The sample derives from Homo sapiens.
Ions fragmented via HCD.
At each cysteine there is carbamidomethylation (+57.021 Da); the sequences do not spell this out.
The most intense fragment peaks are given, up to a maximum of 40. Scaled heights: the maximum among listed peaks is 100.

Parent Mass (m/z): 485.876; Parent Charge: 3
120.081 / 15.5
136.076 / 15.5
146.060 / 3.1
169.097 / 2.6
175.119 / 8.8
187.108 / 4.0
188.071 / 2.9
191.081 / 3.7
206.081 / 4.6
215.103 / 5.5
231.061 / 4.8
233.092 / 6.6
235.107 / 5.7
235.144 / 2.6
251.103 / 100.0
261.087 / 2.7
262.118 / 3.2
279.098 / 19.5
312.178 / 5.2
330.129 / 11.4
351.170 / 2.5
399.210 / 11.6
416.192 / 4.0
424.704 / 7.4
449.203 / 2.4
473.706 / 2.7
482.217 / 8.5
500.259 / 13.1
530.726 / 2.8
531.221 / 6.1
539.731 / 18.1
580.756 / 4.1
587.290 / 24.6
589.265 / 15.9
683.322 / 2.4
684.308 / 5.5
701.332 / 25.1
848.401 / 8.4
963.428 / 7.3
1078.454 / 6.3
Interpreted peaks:
251.103	a2
701.332	y6
587.290	y5
279.098	b2
539.731	y9²⁺
589.265	y10²⁺
120.081	Imm-F
136.076	Imm-Y
500.259	y4
399.210	y3
330.129	int(VDD)
175.119	y1
482.217	y8²⁺
848.401	y7
424.704	y7²⁺
963.428	y8
1078.454	y9
531.221	y9-NH3²⁺
684.308	y6-NH3
215.103	int(VD)
312.178	y2
231.061	int(DD)
580.756	y10-NH3²⁺
416.192	y7-NH3²⁺
187.108	int(VD-CO)
262.118	int(FN)
530.726	y9-H2O²⁺
261.087	b2-H2O
473.706	y8-NH3²⁺
351.170	y6²⁺
683.322	y6-H2O
Candidate: DYVDDFNSTSHR - very strong
Mods: none; Molecular formula: C61H86N18O24; Theoretical neutral mass: 1454.6062 Da; Source protein: Centrosomal protein 43 (CEP43, O95684); Measured neutral mass: 1454.606 Da; Order taken from the database: D1-Y2